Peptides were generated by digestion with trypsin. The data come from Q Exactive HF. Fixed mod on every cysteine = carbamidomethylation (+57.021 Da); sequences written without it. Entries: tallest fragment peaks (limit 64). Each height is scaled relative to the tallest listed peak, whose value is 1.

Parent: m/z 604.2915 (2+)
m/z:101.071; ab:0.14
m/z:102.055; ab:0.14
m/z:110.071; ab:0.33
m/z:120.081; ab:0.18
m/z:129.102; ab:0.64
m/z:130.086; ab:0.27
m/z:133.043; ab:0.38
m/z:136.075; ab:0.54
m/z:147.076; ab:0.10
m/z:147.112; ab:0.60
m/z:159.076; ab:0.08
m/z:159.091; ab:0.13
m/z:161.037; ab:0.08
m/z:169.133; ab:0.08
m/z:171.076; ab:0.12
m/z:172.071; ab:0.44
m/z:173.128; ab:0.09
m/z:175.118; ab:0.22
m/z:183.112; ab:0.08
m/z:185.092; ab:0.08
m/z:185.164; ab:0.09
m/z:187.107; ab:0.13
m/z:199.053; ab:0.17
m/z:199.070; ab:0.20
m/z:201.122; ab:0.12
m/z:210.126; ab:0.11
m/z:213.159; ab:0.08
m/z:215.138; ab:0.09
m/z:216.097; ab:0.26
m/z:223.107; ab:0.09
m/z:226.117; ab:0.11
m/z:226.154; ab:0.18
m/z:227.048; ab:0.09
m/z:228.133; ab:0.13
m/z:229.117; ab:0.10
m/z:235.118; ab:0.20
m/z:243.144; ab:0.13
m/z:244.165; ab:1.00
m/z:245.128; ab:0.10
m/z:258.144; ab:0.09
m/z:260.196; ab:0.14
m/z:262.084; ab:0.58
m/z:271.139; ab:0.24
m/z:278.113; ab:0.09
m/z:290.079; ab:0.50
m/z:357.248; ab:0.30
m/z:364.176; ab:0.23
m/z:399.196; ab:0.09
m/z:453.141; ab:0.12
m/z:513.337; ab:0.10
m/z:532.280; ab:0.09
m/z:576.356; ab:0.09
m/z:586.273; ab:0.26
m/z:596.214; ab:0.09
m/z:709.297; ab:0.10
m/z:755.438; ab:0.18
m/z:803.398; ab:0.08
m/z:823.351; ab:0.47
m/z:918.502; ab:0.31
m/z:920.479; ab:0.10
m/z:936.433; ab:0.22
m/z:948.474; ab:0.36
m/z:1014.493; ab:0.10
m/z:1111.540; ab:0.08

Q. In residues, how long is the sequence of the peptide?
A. 10 residues.

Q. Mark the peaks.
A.
mz,ion
147.112,y1
244.165,y2
357.248,y3
513.337,y5
755.438,y7
918.502,y8
290.079,b2
453.141,b3
129.102,y1-H2O
130.086,y1-NH3
226.154,y2-H2O
133.043,a1
262.084,a2
399.196,int. NQGV
101.071,imm Q
102.055,imm E
136.075,imm Y

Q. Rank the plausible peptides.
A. CEYNQGVLPK (confident, 99%)

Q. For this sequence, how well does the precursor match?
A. m/z (calc) = 604.2924; error = -1.5 ppm.

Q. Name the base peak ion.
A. The peak at m/z 244.165 is y2: the last 2 residues (PK), charge 1+.

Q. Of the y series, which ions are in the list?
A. y1, y2, y3, y5, y7 and y8.